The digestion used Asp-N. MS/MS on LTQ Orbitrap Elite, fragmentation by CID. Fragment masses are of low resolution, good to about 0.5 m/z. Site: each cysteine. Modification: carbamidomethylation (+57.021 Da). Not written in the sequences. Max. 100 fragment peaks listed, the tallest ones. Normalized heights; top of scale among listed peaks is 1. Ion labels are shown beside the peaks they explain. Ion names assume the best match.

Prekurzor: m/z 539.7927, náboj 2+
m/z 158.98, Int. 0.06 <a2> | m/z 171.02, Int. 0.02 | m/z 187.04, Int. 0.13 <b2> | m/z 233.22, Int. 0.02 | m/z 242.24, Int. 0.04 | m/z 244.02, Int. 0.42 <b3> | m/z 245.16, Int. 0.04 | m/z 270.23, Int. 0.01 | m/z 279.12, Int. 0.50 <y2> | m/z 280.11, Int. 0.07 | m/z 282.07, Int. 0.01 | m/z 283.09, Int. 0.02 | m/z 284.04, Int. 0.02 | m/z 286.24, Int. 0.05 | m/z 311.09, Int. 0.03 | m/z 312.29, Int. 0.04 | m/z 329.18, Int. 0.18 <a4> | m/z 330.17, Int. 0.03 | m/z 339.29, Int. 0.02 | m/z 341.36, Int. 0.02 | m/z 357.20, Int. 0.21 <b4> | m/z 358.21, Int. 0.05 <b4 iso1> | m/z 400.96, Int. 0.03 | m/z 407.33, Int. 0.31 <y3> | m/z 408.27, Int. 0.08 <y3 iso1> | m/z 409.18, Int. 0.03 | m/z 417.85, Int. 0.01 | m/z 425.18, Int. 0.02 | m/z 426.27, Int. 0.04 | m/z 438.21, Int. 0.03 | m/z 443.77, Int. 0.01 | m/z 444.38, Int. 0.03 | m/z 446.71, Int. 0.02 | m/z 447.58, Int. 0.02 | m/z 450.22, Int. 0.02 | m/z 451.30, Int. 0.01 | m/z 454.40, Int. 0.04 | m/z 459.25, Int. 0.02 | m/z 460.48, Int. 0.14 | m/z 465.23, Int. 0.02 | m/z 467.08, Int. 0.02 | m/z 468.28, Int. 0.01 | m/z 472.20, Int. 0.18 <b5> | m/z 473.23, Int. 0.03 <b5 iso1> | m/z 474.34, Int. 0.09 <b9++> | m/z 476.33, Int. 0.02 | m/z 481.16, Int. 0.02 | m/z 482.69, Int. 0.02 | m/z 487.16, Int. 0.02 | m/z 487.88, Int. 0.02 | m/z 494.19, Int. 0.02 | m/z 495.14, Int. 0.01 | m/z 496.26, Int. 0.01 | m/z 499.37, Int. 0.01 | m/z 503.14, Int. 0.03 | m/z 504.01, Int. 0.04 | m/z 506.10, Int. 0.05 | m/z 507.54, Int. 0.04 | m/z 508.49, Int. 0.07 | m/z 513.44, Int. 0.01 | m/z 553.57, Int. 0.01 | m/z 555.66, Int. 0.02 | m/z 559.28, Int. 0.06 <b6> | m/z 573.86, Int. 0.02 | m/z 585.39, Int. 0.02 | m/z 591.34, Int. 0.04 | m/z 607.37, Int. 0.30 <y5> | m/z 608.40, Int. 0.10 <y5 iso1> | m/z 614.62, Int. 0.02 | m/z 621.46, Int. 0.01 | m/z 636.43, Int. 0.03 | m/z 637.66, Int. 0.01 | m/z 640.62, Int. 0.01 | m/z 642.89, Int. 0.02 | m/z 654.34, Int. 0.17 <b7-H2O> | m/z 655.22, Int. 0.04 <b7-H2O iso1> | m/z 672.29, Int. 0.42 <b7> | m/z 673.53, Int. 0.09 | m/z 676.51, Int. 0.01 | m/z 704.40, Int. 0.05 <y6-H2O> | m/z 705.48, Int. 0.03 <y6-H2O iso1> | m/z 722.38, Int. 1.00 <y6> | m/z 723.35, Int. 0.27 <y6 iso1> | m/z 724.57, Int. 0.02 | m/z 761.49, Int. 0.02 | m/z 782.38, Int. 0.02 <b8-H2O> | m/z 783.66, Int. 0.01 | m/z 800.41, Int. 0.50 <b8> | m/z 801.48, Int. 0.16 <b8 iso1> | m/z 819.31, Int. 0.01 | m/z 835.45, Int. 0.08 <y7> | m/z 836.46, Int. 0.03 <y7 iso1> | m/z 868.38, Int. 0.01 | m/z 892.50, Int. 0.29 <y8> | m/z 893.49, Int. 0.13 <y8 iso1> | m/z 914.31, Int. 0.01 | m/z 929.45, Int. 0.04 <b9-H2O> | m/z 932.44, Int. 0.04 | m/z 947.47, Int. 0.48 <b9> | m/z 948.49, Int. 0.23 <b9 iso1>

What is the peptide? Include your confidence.
1) DAGLDSLKFL	99%

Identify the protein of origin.
Probable succinate dehydrogenase [ubiquinone] flavoprotein subunit, mitochondrial (sdh1, Q9UTJ7), residues 481 to 490.